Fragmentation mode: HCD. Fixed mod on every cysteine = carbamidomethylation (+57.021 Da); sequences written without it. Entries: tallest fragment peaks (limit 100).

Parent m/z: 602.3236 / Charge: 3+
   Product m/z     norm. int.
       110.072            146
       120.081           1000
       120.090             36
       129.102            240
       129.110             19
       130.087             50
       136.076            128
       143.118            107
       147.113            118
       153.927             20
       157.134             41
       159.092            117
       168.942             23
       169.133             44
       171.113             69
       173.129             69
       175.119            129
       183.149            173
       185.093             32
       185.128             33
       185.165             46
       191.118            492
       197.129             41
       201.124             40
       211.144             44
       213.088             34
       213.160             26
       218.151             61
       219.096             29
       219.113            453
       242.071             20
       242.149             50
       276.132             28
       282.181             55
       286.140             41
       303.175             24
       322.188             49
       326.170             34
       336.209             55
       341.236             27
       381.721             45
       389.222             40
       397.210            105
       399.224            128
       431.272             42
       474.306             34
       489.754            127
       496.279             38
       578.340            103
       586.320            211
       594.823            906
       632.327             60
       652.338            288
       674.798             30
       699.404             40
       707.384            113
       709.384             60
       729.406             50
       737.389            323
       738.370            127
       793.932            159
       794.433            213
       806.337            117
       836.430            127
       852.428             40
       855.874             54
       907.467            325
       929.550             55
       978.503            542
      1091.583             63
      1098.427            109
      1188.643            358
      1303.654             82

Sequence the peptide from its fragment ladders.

A precursor at m/z 602.3236 with charge 3+ means a neutral mass of 1803.949 Da.

Reading the y ions from the C-terminus, with water plus a proton (19.018) as the start:
y1 175.119: +156.101 = R
y2 303.175: +128.056 = Q
y3 431.272: +128.097 = K
y4 578.340: +147.068 = F
y5 707.384: +129.044 = E
y6 836.430: +129.046 = E
y7 907.467: +71.037 = A
y8 978.503: +71.036 = A
y9 1091.583: +113.080 = L/I
y10 1188.643: +97.060 = P
y11 1303.654: +115.011 = D
From the last y ion up to MH+: 501.30 = unidentified residues

b series, N-terminal residue first, counted from a proton (1.007):
b2 219.113: +218.106 = a gap, perhaps A + F
b4 389.222: +170.109 = a gap, perhaps A + V, or G + L/I

From b 389.222, y 1303.654 and the neutral mass: 113.09 = L/I

These singly charged ions give only part of the sequence: {218.106}{170.109}LDPLAAEEFKQR. L = Leu or Ile.

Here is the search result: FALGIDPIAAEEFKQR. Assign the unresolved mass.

- FA: calculated 218.106, observed 218.106
- LG: calculated 170.106, observed 170.109
Peptide mass: 1803.952 Da (calculated).

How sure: 0.99
Fragment ions: imm F (120.081), y10²⁺ (594.823), y8 (978.503), a2 (191.118), b2 (219.113), y10 (1188.643), y7 (907.467), y13²⁺ (737.389), y11²⁺ (652.338), y14²⁺ iso1 (794.433), internal PI-CO (183.149), y14²⁺ (793.932), y1 (175.119), internal LGID (399.224), y8²⁺ (489.754), y6 (836.430), y5 (707.384), internal LG-CO (143.118), internal DPIA (397.210), y4 (578.340), y11 (1303.654), internal LG (171.113), y9 (1091.583), internal PIA (282.181), internal ALG (242.149), internal PI (211.144), y3 (431.272), internal AL-CO (157.134), internal GID (286.140), b4 (389.222), internal DP (213.088), internal IDP (326.170), internal AL (185.128), internal DP-CO (185.093), y2 (303.175)